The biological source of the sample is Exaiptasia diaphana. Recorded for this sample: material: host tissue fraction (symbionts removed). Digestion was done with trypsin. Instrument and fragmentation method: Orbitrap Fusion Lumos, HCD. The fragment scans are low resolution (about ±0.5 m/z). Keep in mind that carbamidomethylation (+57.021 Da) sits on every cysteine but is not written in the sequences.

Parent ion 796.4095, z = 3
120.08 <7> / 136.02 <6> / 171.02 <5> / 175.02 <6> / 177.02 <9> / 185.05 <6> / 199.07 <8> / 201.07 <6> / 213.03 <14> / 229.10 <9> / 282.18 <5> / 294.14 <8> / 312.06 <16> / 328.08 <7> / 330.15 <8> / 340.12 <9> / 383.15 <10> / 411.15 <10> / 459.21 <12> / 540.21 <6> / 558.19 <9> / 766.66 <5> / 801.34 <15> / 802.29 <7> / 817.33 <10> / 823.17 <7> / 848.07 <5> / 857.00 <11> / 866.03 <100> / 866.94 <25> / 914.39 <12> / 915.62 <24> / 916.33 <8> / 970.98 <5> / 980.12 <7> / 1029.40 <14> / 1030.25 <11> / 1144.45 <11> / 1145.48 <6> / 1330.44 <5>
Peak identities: 175.02 y1, 213.03 b2-H2O, 312.06 b3-H2O, 330.15 b3, 411.15 b4-H2O, 459.21 y4, 540.21 b5-H2O, 558.19 b5, 766.66 y14++, 801.34 y8, 802.29 y8 isotope, 817.33 y15++, 857.00 y16-H2O++, 866.03 y16++, 914.39 y9, 915.62 y17++, 970.98 y18-H2O++, 980.12 y18++, 1029.40 y10 or y19++, 1144.45 y11, 1145.48 y11 isotope, 1330.44 y12
Best hit: ETVVEVPTTTWDDIGGLDGVKR
Confidence in the match: 99%
Modified residues: none
Monoisotopic mass: 2386.2016 Da
Precursor mass error: +2.1 ppm
Matched intensity: 67%
Protein match: vesicle-fusing ATPase (A0A913WZ50)
Residues: 461-482